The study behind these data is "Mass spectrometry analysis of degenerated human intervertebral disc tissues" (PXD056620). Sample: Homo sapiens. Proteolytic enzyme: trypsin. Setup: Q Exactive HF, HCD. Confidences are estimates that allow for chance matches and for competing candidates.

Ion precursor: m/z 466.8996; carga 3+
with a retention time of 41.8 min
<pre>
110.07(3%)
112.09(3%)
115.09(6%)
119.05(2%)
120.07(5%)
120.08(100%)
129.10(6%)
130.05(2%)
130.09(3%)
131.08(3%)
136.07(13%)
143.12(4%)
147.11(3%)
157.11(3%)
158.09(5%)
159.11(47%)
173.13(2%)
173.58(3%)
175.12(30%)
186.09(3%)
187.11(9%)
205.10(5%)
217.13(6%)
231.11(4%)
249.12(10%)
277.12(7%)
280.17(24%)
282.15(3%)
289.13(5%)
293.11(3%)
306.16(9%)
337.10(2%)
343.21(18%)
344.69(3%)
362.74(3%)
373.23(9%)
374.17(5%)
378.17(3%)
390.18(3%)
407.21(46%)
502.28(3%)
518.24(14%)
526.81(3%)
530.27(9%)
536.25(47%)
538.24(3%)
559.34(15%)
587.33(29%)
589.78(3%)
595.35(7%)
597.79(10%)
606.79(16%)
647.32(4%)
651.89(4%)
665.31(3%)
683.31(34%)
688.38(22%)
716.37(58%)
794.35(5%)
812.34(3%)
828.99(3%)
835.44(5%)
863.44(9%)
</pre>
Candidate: SVRPFEFETMR
Estimated probability: 99%
Modified residues: none
Mass error: +0.6 ppm
Bond coverage: 8 of 10
From protein: Matrilin-4 (MATN4, O95460)
Residues the ladder does not order: S1-V2, P4-F5
Ions assigned: 175.12: y1, 306.16: y2, 407.21: y3, 536.25: y4, 683.31: y5, 606.79: y9^2+, 187.11: b2, 343.21: b3, 587.33: b5, 716.37: b6, 863.44: b7, 157.11: y1-H2O, 158.09: y1-NH3, 289.13: y2-NH3, 390.18: y3-NH3, 518.24: y4-H2O, 794.35: y6-H2O, 597.79: y9-H2O^2+, 647.32: y10-H2O^2+, 159.11: a2, 559.34: a5, 688.38: a6, 835.44: a7, 249.12: int. FE-CO, 277.12: int. FE, 374.17: int. PFE, 530.27: int. RPFE, 112.09: Imm-R-NH3, 120.08: Imm-F